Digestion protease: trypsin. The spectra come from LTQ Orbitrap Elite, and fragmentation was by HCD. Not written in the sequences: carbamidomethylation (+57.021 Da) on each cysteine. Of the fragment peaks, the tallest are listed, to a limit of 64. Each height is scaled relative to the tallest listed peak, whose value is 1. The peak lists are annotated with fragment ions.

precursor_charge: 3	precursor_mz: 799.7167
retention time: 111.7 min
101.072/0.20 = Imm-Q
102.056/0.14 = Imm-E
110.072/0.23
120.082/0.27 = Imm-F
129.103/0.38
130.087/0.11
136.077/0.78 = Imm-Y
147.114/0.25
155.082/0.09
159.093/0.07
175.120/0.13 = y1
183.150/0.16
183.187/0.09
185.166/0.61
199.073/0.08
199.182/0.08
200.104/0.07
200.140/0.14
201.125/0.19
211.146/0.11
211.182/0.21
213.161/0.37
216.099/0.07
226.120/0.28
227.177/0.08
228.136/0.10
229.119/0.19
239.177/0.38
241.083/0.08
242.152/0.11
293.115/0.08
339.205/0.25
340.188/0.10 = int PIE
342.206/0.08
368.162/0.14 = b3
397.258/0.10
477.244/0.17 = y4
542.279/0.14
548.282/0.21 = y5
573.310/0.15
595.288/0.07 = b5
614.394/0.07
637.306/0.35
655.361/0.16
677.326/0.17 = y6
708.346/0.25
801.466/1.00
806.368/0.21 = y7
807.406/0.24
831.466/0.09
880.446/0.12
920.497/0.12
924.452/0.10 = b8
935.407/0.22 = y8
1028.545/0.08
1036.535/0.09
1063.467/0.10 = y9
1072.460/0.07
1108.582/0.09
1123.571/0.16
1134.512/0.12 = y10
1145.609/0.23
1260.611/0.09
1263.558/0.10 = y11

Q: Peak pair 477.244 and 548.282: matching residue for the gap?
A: The residue mass of alanine (A) is 71.037, which matches the gap of 71.038.

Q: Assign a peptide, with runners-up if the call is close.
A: {"FGYVQITDPIEAQEEEASQSR": 0.99}

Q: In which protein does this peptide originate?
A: Large ribosomal subunit protein bL27m (MRP7, A0A1D8PRG0), residues 133 to 153.

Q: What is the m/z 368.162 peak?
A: That's b3 at m/z 368.162, in other words the first 3 residues (FGY), charge 1+.